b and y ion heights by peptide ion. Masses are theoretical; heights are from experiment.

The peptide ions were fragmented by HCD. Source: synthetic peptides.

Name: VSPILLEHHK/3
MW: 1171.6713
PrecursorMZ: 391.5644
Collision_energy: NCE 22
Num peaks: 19
147.113 2 y(1)
187.108 25 b(2)
211.119 1 y(3)++
284.172 4 y(2)
332.182 1 y(5)++
388.724 4 y(6)++
397.245 1 b(4)
421.231 4 y(3)
445.261 5 b(8)++
445.266 5 y(7)++
493.793 100 y(8)++
510.329 1 b(5)
513.790 1 b(9)++
537.309 36 y(9)++
550.273 4 y(4)
663.357 8 y(5)
776.441 18 y(6)
889.514 3 b(8)
889.525 3 y(7)

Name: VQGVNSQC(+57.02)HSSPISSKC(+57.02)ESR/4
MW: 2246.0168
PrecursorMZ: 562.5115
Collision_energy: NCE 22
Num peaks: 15
228.134 20 b(2)
262.151 1 y(2)
285.156 1 b(3)
384.224 1 b(4)
427.195 1 y(7)++
551.224 1 y(4)
583.926 1 y(15)+++
619.296 1 y(11)++
621.941 8 y(16)+++
654.963 4 y(17)+++
662.632 1 b(18)+++
673.971 100 y(18)+++
687.825 1 y(12)++
716.657 7 y(19)+++
932.407 1 y(16)++

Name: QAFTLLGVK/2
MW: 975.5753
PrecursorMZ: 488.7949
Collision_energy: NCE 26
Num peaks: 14
147.113 30 y(1)
200.103 21 b(2)
246.181 7 y(2)
303.203 61 y(3)
315.713 4 y(6)++
347.171 9 b(3)
389.247 30 y(7)++
416.287 64 y(4)
424.766 1 y(8)++
529.371 76 y(5)
630.419 100 y(6)
777.487 92 y(7)
830.477 1 b(8)
848.524 18 y(8)

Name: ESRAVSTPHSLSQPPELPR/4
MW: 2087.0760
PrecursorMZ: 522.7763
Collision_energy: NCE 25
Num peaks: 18
272.172 5 y(2)
306.179 8 y(5)++
354.706 100 y(6)++
385.256 8 y(3)
418.214 1 b(12)+++
444.220 1 b(4)
460.900 1 b(13)+++
483.244 4 b(9)++
514.298 15 y(4)
526.760 8 b(10)++
583.302 15 b(11)++
611.351 71 y(5)
626.818 34 b(12)++
690.847 69 b(13)++
708.404 22 y(6)
731.368 6 b(7)
852.421 1 b(16)++
965.480 2 b(9)

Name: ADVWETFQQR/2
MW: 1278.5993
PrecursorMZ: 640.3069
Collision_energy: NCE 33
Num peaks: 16
175.119 12 y(1)
187.071 11 b(2)
286.140 17 b(3)
303.178 12 y(2)
431.236 15 y(3)
472.219 11 b(4)
497.741 4 y(7)++
578.305 27 y(4)
601.262 5 b(5)
679.352 84 y(5)
702.309 2 b(6)
808.395 100 y(6)
977.436 5 b(8)
994.474 69 y(7)
1093.542 5 y(8)
1208.569 1 y(9)

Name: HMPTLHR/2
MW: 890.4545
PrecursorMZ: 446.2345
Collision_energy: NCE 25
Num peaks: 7
175.119 7 y(1)
269.107 52 b(2)
312.178 1 y(2)
312.185 1 y(5)++
377.705 4 y(6)++
623.362 100 y(5)
754.403 12 y(6)

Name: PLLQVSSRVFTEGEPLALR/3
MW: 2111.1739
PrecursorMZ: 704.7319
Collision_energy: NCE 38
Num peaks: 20
175.119 44 y(1)
211.144 100 b(2)
288.203 4 y(2)
324.228 26 b(3)
359.240 4 y(3)
441.264 4 b(8)++
452.287 8 b(4)
569.377 42 y(5)
694.388 4 y(12)++
737.904 3 y(13)++
755.441 13 y(7)
781.420 30 y(14)++
830.954 36 y(15)++
884.484 10 y(8)
894.984 54 y(16)++
951.526 64 y(17)++
985.531 11 y(9)
1008.068 27 y(18)++
1132.600 12 y(10)
1231.668 7 y(11)

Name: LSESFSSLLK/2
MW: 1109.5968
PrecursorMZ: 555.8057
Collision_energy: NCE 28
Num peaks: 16
147.113 23 y(1)
201.123 68 b(2)
260.197 9 y(2)
330.166 5 b(3)
347.710 3 y(6)++
373.281 4 y(3)
417.198 4 b(4)
455.748 5 y(8)++
460.313 9 y(4)
499.264 6 y(9)++
547.345 23 y(5)
694.413 34 y(6)
781.445 77 y(7)
851.415 3 b(8)
910.488 100 y(8)
997.520 96 y(9)

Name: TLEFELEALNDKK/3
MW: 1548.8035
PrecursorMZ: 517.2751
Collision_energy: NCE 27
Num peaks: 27
138.108 1 y(2)++
147.113 3 y(1)
215.139 30 b(2)
252.642 1 y(4)++
275.208 9 y(2)
309.184 1 y(5)++
344.182 4 b(3)
344.703 4 y(6)++
390.235 1 y(3)
409.224 1 y(7)++
465.766 5 y(8)++
491.250 2 b(4)
504.278 7 y(4)
530.288 8 y(9)++
603.822 26 y(10)++
617.362 8 y(5)
620.293 3 b(5)
668.343 100 y(11)++
688.399 16 y(6)
724.885 13 y(12)++
733.377 2 b(6)
817.441 13 y(7)
862.419 1 b(7)
930.525 9 y(8)
933.456 1 b(8)
1059.568 6 y(9)
1206.636 1 y(10)

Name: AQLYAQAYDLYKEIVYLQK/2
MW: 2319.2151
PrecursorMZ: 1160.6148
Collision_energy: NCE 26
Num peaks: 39
147.113 10 y(1)
200.103 60 b(2)
275.171 58 y(2)
313.187 69 b(3)
388.255 66 y(3)
476.250 42 b(4)
547.287 47 b(5)
551.319 100 y(4)
650.387 45 y(5)
675.346 37 b(6)
746.383 48 b(7)
763.471 16 y(6)
779.383 17 b(13)++
835.925 12 b(14)++
885.459 22 b(15)++
887.475 18 y(14)++
892.514 28 y(7)
909.446 23 b(8)
922.993 37 y(15)++
966.991 19 b(16)++
1004.525 41 y(16)++
1020.609 32 y(8)
1023.533 13 b(17)++
1024.473 37 b(9)
1061.067 52 y(17)++
1087.562 9 b(18)++
1125.096 5 y(18)++
1137.557 22 b(10)
1183.672 34 y(9)
1296.756 32 y(10)
1411.783 31 y(11)
1428.716 4 b(12)
1557.758 9 b(13)
1574.846 33 y(12)
1645.884 27 y(13)
1670.842 11 b(14)
1769.911 12 b(15)
1773.942 11 y(14)
1844.979 9 y(15)